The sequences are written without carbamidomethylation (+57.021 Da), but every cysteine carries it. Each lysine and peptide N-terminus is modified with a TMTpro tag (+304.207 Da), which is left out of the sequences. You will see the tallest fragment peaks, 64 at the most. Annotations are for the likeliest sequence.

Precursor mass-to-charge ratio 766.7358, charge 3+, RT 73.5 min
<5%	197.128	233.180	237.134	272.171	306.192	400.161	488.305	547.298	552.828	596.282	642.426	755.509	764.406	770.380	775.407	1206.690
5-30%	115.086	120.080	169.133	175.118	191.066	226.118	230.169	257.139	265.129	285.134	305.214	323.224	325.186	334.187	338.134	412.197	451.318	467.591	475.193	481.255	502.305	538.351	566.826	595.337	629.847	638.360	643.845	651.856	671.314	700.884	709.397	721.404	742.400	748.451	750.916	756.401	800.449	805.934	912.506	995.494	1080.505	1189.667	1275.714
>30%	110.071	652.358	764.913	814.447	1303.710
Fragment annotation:
191.07: y2 +DG
338.13: y3 +F
475.19: y4 +H
671.31: y6 +PV
770.38: y7 +V
995.49: y9 +PQ
502.31: b6²⁺
566.83: b7²⁺ +E
1189.67: b8 +G
595.34: b8²⁺
1303.71: b9 +N
652.36: b9²⁺
700.88: b10²⁺ +P
764.91: b11²⁺ +Q
814.45: b12²⁺ +V
912.51: b14²⁺ +PV
642.43: b3-NH3
755.51: b4-NH3
643.85: b9-NH3²⁺
756.40: b11-NH3²⁺
805.93: b12-NH3²⁺
1275.71: a9
169.13: internal VP-CO
197.13: internal VP
226.12: internal PQ
237.13: internal VH
257.14: internal HF-CO
285.13: internal HF
325.19: internal PQV
334.19: internal PVH
400.16: internal HFD
481.26: internal PVHF
596.28: internal PVHFD
110.07: H immonium
120.08: F immonium
305.21: cleaved tag
Proposed sequence: RVVIACEGNPQVPVHFDG (prob. 0.99)
Mass error: -2.4 ppm; Share of listed intensity explained: 74%; Bond coverage: 10 of 17; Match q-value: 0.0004; Organism: Homo sapiens; Order not shown by the fragments: R1-C6, P13-V14, D17-G18

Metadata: The biological source of the sample is Homo sapiens. Proteins were subjected to digestion with trypsin. Run on Orbitrap Exploris 480, fragmented with HCD.